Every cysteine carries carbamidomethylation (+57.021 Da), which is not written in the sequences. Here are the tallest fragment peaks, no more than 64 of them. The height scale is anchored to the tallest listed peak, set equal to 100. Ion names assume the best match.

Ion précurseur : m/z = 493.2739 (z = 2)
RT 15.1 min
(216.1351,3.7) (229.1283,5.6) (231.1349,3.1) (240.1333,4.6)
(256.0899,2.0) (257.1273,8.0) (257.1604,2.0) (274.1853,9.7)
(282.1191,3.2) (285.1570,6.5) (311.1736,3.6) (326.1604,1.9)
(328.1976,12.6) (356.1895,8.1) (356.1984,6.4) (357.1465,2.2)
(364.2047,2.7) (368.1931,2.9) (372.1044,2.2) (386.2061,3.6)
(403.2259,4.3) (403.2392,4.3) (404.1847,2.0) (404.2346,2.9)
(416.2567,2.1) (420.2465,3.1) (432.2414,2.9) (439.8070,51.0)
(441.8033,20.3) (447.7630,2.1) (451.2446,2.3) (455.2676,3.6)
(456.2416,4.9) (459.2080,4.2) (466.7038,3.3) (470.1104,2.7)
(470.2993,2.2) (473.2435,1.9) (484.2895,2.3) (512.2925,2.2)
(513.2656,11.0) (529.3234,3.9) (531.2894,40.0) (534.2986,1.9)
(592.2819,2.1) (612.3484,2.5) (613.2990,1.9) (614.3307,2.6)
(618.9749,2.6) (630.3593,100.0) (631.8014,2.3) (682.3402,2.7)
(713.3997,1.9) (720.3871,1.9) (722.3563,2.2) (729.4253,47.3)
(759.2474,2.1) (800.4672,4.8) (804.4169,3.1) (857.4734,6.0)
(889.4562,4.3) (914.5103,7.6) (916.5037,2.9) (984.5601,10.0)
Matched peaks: 274.1853: y2; 403.2259: y3; 531.2894: y4; 630.3593: y5; 729.4253: y6; 800.4672: y7; 857.4734: y8; 914.5103: y9; 257.1273: b4; 356.1895: b5; 455.2676: b6; 257.1604: y2-NH3; 386.2061: y3-NH3; 612.3484: y5-H2O; 420.2465: y8-H2O++; 229.1283: a4; 328.1976: a5; 285.1570: GGAV internal
Interpretation: AGGAVVQEVR
Confidence: 0.99
Other candidates: none close
Modifications: none
Elemental formula: C41H72N14O14
Bond coverage: 8 of 9
Protein: K(+)-insensitive pyrophosphate-energized proton pump (hppA, Q57DX9)
Residues: 550-559
Species: Brucella abortus
Residues whose order the peaks leave open: V9-R10

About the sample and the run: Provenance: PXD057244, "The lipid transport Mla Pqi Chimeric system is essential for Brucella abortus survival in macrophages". The biological material was derived from Brucella abortus. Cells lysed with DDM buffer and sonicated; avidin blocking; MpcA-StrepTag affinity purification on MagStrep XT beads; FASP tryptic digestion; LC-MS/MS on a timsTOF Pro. Cleaved with trypsin. The mass spectrometer used for acquisition was timsTOF Pro.